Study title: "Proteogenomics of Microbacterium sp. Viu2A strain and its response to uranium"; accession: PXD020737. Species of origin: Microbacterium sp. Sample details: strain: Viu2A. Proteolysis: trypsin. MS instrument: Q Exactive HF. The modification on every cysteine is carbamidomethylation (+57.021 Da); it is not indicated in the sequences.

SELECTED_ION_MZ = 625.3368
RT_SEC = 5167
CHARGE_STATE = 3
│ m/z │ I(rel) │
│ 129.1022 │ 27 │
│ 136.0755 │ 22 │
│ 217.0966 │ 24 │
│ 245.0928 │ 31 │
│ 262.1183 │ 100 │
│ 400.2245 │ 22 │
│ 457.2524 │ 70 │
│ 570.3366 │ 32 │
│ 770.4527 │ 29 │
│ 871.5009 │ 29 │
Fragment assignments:
136.0755,immonium Y
245.0928,b2-NH3
262.1183,b2
457.2524,y5
570.3366,y6
770.4527,y8
871.5009,y9
Rank 1: FNLYQSLHTTVIGPAGR (0.90)
Formula: C85H132N24O24 | Precursor mass error: +2.1 ppm | Matched intensity: 81% | Cleavages seen: 5 of 16 | Observed mass: 1872.989 Da | Order not shown by the fragments: F1-N2, L3-H8, T10-V11, G13-R17